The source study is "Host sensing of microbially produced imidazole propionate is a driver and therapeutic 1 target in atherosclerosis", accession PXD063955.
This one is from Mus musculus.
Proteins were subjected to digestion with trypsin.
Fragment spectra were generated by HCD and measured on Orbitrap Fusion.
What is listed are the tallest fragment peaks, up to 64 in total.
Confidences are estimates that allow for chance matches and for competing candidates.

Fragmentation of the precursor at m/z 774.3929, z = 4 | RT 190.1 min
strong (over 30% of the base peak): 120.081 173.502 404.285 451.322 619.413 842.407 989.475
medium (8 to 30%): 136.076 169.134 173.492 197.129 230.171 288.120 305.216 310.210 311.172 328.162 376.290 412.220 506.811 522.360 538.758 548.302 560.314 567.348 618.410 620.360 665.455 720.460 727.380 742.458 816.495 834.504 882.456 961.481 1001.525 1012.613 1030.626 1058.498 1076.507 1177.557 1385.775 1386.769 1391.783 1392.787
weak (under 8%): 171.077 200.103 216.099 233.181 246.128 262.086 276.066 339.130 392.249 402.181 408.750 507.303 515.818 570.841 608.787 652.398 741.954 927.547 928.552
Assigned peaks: 451.322 [y1 +K(tmtpro)]; 522.360 [y2 +A]; 619.413 [y3 +P]; 310.210 [y3 2+]; 720.460 [y4 +T]; 834.504 [y5 +N]; 1030.626 [y7 +PV]; 515.818 [y7 2+]; 404.285 [b1 +(tmtpro)-V]; 567.348 [b2 +Y]; 727.380 [b3 +C(cam)]; 842.407 [b4 +D]; 989.475 [b5 +F]; 1076.507 [b6 +S]; 1177.557 [b7 +T]; 816.495 [y5-H2O]; 408.750 [y5-H2O 2+]; 1012.613 [y7-H2O]; 506.811 [y7-H2O 2+]; 507.303 [y7-NH3 2+]; 570.841 [y8-H2O 2+]; 1001.525 [y16-NH3 2+]; 1058.498 [b6-H2O]; 376.290 [a1]; 961.481 [a5]; 169.134 [internal-PV-CO]; 197.129 [internal-PV]; 200.103 [internal-QA]; 216.099 [internal-NT]; 262.086 [internal-TC(cam)]; 276.066 [internal-C(cam)D]; 288.120 [internal-TGE]; 311.172 [internal-PVN]; 328.162 [internal-QAQ]; 402.181 [internal-C(cam)IQ]; 412.220 [internal-PVNT]; 120.081 [F immonium]; 136.076 [Y immonium]; 305.216 [cleaved tag]
Suggested sequence: (tmtpro)-VYC(cam)DFSTGETC(cam)IQAQPVNTPAK(tmtpro)
Estimated probability: 0.99
PTMs: a TMTpro tag on the N-terminus, carbamidomethylation on C3, carbamidomethylation on C11 and a TMTpro tag on K22
Elemental formula: C122[13C]14H214N30[15N]4O43S2
Matched intensity: 74%
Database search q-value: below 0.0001
Protein's organism: Mus musculus
Measured neutral mass: 3093.542 Da